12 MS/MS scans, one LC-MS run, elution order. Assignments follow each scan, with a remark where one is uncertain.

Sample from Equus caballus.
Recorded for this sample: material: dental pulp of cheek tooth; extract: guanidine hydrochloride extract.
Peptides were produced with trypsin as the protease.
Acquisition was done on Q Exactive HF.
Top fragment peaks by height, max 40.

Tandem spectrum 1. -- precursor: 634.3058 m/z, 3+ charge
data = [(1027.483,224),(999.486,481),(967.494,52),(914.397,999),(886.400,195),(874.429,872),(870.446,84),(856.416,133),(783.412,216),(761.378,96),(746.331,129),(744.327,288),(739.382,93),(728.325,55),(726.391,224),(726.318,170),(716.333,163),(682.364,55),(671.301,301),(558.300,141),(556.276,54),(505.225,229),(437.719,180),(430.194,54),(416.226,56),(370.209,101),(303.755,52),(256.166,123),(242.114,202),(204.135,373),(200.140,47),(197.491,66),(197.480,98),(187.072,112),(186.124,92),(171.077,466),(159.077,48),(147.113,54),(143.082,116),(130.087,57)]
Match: GERGEAGSP(ox)GIP(ox)GAKGEDGK - 0.40
Annotated peaks:
147.113: y1
204.135: y2
505.225: y5
761.378: y8
874.429: y9
437.719: y9^2
187.072: b2
744.327: b8
914.397: b10
1027.483: b11
130.087: y1-NH3
186.124: y2-H2O
430.194: y4-H2O
856.416: y9-H2O
726.318: b8-H2O
159.077: a2
716.333: a8
886.400: a10
999.486: a11
143.082: int(P(ox)G-CO)
171.077: int(P(ox)G)
200.140: int(AK)
242.114: int(P(ox)GA)
370.209: int(P(ox)GAK)
556.276: int(P(ox)GAKGE)

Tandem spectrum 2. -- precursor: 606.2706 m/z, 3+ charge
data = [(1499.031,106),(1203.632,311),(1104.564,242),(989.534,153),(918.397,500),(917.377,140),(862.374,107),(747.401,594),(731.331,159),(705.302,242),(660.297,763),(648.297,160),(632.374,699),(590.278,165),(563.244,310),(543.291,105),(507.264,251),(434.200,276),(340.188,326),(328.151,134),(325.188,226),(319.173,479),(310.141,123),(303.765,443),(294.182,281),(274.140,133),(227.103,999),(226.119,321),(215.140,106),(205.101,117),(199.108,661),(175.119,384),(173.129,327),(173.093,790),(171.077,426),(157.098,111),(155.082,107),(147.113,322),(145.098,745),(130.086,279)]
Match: NEM(ox)LHFEPAAPEDSGR selected as M+1 - 0.80
Annotated peaks:
175.119: y1
319.173: y3
434.200: y4
563.244: y5
660.297: y6
731.331: y7
917.377: b7

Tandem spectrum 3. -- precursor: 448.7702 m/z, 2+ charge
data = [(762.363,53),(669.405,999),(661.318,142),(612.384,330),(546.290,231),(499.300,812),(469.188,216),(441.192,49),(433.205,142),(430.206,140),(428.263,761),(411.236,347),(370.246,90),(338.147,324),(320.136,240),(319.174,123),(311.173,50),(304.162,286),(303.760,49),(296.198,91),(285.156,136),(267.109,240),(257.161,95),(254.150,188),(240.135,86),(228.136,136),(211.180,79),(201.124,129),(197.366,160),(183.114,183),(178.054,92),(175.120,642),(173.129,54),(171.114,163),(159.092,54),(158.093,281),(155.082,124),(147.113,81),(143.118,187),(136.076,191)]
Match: GGLGLAPGVR - 0.99
Modified residues: none | Organism: Equus caballus | Specificity: one end was not made by the enzyme
Annotated peaks:
175.120: y1
428.263: y4
499.300: y5
612.384: y6
669.405: y7
228.136: b3
285.156: b4
158.093: y1-NH3
257.161: y2-NH3
411.236: y4-NH3
143.118: int(GL-CO)
155.082: int(PG)
171.114: int(GL)
254.150: int(PGV)

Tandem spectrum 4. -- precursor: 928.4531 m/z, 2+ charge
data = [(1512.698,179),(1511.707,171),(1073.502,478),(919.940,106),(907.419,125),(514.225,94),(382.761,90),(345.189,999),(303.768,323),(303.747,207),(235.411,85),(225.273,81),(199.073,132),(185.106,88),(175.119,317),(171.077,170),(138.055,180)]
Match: GPVGAP(ox)GPKGDSYP(ox)GAAGP(ox)R - 0.20; or GP(ox)VGAPGPKGDSYP(ox)GAAGP(ox)R - 0.15
Annotated peaks for the leading candidate:
175.119: y1
345.189: y3
907.419: y9
1511.707: b17
919.940: parent-NH3^2
171.077: int(P(ox)G)
1512.698: b17 iso1

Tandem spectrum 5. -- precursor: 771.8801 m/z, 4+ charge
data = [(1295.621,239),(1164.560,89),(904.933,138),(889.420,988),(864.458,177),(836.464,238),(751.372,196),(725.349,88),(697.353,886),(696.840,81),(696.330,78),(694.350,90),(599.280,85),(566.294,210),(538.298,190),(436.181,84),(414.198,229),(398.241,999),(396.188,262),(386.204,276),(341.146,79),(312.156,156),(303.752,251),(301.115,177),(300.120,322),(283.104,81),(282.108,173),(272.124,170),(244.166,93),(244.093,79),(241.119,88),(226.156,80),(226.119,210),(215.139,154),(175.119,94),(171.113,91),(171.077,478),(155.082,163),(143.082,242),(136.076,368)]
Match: GDAGLP(ox)GPQGLQGLP(ox)GTSGPP(ox)GENGKP(ox)GEPGPK - 0.30
Annotated peaks:
244.166: y2
398.241: y4
697.353: y7
1295.621: y13
696.840: y14^2
725.349: y15^2
244.093: b3
301.115: b4
414.198: b5
1164.560: b13
226.156: y2-H2O
566.294: y6-H2O
864.458: y9-H2O
283.104: b4-H2O
396.188: b5-H2O
386.204: a5
143.082: int(P(ox)G-CO)
155.082: int(GP)
171.077: int(P(ox)G)
171.113: int(GL)
226.119: int(PQ)
272.124: int(P(ox)GT)
282.108: int(P(ox)GE-H2O)
300.120: int(P(ox)GE)
341.146: int(GEPG)
599.280: int(P(ox)GENGK)

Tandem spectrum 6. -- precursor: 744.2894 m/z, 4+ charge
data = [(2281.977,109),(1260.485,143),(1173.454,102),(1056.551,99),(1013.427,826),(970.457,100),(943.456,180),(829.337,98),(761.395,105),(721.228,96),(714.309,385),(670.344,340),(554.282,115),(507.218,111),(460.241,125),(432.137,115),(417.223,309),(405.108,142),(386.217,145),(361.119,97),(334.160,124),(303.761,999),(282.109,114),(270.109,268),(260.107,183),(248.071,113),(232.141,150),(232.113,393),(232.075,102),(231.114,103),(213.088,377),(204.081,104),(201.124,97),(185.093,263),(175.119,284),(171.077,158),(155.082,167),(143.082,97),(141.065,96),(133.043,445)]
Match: C(cam)VC(cam)EDGFTGPDC(cam)AELSC(cam)PSDC(cam)HGQGR selected as M+3 - 0.90
Modified residues: carbamidomethylation on C1, carbamidomethylation on C3, carbamidomethylation on C12, carbamidomethylation on C17 and carbamidomethylation on C21 | Organism: Equus caballus
Annotated peaks:
175.119: y1
232.141: y2
417.223: y4
554.282: y5
714.309: y6
829.337: y7
1013.427: y9
507.218: y9^2
1173.454: y10
1260.485: y11
260.107: b2
721.228: b6
133.043: a1
232.113: a2
155.082: int(GP)
185.093: int(PS)
201.124: int(LS)
204.081: int(C(cam)A-CO)
213.088: int(PD)
232.075: int(C(cam)A)
248.071: int(SC(cam))
270.109: int(GPD)
361.119: int(C(cam)AE)
405.108: int(C(cam)ED)

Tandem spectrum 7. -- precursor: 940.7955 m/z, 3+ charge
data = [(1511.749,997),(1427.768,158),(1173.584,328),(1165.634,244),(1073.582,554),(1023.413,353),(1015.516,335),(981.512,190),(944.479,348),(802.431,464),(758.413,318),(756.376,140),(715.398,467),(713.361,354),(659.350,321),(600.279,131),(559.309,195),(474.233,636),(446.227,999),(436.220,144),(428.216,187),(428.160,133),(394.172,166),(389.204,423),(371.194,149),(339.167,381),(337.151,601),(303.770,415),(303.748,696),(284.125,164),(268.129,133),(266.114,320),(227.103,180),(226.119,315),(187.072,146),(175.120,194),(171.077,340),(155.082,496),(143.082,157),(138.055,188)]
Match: GEQGPAGPP(ox)GFQGLP(ox)GPAGTAGEVGKP(ox)GER - 0.35
Annotated peaks:
175.120: y1
474.233: y4
659.350: y6
758.413: y7
944.479: y9
1015.516: y10
1173.584: y12
1511.749: y16
756.376: y16^2
187.072: b2
371.194: y7-NH3^2
226.119: int(GPA)
268.129: int(GPP(ox))
339.167: int(AGPP(ox))
428.216: int(KP(ox)GE)
436.220: int(PAGPP(ox))
600.279: int(PP(ox)GFQG)

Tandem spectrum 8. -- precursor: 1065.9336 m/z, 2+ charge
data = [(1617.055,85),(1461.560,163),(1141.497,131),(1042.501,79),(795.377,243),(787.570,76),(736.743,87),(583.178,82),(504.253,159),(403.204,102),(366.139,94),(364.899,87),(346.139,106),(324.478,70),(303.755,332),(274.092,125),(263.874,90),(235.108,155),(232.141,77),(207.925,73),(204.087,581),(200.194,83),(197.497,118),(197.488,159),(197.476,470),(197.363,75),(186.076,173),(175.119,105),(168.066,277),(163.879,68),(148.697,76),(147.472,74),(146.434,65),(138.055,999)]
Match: DFTTGFC(cam)C(cam)SC(cam)VAGYTGNGR selected as M+1 - 0.90
Modified residues: carbamidomethylation on C7, carbamidomethylation on C8 and carbamidomethylation on C10 | Organism: Equus caballus
Annotated peaks:
175.119: y1
232.141: y2
403.204: y4
504.253: y5
795.377: y8
1141.497: y11
1461.560: y13
346.139: b3-H2O
235.108: a2

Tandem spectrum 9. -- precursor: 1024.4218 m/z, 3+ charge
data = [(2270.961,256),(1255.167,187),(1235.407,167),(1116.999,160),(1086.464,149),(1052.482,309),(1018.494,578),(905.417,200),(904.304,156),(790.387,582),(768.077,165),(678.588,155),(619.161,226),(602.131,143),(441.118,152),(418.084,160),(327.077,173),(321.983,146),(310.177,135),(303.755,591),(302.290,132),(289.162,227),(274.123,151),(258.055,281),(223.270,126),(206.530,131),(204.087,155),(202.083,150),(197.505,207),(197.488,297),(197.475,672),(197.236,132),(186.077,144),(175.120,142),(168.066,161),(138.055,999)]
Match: C(cam)N(-nh3)C(cam)NSGYEPDASGRNC(cam)IDIDEC(cam)LVNR - 0.35
Annotated peaks:
175.120: y1
289.162: y2
790.387: y6
905.417: y7
1018.494: y8
1052.482: y18^2
1116.999: y19^2
258.055: b2
418.084: b3
619.161: b5
602.131: b5-NH3
904.304: b16-H2O^2

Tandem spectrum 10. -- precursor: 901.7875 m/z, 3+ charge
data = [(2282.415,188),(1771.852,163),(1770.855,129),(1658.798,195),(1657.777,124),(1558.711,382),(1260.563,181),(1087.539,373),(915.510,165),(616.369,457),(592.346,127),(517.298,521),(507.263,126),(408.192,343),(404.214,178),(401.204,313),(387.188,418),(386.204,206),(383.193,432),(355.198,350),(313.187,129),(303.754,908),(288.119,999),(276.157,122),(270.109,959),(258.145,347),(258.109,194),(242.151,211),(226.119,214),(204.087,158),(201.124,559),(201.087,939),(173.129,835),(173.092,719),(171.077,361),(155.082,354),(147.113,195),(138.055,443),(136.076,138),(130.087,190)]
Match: AESLQPQEDAVFRNSDALDVLQEK selected as M+1 - 0.90
Modified residues: none | Organism: Equus caballus
Annotated peaks:
147.113: y1
276.157: y2
404.214: y3
517.298: y4
616.369: y5
915.510: y8
1087.539: y19^2
201.087: b2
288.119: b3
401.204: b4
130.087: y1-NH3
258.145: y2-H2O
386.204: y3-H2O
387.188: y3-NH3
507.263: y9-NH3^2
270.109: b3-H2O
383.193: b4-H2O
173.092: a2
173.129: int(SL-CO)
201.124: int(SL)
226.119: int(QP)
242.151: int(LQ)
258.109: int(QE)

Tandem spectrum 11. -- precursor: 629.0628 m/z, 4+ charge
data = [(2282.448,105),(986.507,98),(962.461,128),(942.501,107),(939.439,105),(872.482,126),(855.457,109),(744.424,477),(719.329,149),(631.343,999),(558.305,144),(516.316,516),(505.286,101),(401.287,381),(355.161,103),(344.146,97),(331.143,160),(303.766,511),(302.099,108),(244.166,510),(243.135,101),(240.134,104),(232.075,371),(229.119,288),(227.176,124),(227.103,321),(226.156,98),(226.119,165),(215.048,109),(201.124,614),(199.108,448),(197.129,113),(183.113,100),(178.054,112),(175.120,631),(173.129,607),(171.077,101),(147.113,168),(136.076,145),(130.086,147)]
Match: AC(cam)VVHGSDLKDMTPEQLDDILR selected as M+1 - 0.90
Modified residues: carbamidomethylation on C2 | Organism: Equus caballus
Annotated peaks:
175.120: y1
401.287: y3
516.316: y4
631.343: y5
744.424: y6
872.482: y7
232.075: b2
331.143: b3
939.439: b9
855.457: y7-NH3
344.146: int(LDD)
355.161: int(PEQ)

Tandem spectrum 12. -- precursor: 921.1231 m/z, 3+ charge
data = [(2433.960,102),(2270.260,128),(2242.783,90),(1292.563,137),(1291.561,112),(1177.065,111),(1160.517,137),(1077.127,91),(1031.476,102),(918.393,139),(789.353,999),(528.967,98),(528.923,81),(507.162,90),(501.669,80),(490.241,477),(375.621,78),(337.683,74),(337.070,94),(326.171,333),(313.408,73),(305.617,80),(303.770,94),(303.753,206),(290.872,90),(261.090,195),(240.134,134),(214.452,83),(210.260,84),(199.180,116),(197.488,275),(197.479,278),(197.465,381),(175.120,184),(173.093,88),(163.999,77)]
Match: LLPLDTYVESPAAVMELEPSDWER selected as M+1 - 0.90
Modified residues: none
Annotated peaks:
175.120: y1
490.241: y3
789.353: y6
918.393: y7
1031.476: y8
1160.517: y9
1291.561: y10
199.180: a2
240.134: int(PAA)
326.171: int(PLD)
1292.563: y10 iso1